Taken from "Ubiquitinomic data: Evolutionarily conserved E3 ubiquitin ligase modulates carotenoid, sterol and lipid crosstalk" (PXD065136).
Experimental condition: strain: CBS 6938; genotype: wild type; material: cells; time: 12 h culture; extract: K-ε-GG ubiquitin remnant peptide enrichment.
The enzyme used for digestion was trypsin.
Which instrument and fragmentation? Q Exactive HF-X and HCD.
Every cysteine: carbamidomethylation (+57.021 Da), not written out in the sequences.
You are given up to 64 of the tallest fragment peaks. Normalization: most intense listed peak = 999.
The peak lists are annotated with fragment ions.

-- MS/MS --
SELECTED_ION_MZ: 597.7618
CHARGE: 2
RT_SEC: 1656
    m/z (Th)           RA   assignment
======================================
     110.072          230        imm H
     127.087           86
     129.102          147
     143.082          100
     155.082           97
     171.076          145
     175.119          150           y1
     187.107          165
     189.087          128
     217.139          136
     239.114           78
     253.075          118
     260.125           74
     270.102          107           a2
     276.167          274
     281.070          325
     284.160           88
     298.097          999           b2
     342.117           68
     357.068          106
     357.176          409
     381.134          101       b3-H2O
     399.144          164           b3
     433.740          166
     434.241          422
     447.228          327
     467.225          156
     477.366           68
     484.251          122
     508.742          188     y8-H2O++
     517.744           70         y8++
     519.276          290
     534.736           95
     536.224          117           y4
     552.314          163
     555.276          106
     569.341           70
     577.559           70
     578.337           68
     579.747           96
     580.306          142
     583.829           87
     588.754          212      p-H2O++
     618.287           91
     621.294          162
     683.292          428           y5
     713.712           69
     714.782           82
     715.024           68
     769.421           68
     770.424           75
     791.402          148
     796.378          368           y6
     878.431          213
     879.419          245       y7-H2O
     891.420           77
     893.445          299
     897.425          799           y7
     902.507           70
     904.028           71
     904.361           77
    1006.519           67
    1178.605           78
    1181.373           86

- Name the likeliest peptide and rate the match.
  1. CHTIFNCSR (confidence 99%)